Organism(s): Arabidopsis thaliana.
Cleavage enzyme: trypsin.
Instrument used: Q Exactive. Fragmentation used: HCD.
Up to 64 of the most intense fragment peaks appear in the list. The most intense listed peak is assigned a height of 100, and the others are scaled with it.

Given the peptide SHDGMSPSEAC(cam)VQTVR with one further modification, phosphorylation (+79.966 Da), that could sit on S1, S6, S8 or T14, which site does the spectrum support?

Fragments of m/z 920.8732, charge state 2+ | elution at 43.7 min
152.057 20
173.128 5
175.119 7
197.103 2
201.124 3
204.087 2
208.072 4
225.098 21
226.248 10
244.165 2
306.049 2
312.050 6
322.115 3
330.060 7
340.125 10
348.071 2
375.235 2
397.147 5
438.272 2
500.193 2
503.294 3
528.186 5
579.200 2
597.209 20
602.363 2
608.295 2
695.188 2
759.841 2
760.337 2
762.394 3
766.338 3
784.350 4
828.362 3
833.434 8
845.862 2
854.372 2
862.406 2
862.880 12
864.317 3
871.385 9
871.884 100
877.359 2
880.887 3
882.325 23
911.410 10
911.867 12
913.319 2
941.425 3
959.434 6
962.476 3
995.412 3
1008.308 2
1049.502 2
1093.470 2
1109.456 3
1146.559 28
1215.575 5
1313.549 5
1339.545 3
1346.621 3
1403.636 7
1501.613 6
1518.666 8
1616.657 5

S6 is the site: SHDGMS(ph)PSEAC(cam)VQTVR. Localization to S6 is in line with b(6) at 695.188, y(9) at 1049.502 and y(10) at 1146.559; localization to S8 is not. Localization to S6 is in line with b(2) at 225.098, b(3) at 340.125 and y(13) at 1501.613; localization to S1 is not. Fits S6, not T14: y(4) at 503.294, y(7) at 833.434 and y(10) at 1146.559.

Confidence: 99%
Marked peaks: 871.884 parent-98(2+), 1146.559 y(10), 225.098 b(2), 597.209 b(6)-98, 911.867 parent-18(2+), 340.125 b(3), 833.434 y(7), 1518.666 y(14)-98, 1403.636 y(13)-98, 175.119 y(1), 1501.613 y(13), 528.186 b(5), 173.128 int. TV-28, 1215.575 y(11)-98, 397.147 b(4), 1616.657 y(14), 1313.549 y(11), 503.294 y(4), 762.394 y(6), 322.115 b(3)-18, 828.362 y(15)-98(2+), 1346.621 y(12)-98, 201.124 int. TV, 962.476 y(8), 197.103 a(2), 602.363 y(5), 695.188 b(6), 760.337 y(14)-98(2+) isotope, 759.841 y(14)-98(2+), 1049.502 y(9), 1008.308 b(9), 375.235 y(3), 500.193 a(5), 608.295 y(11)-98(2+), 877.359 y(15)(2+)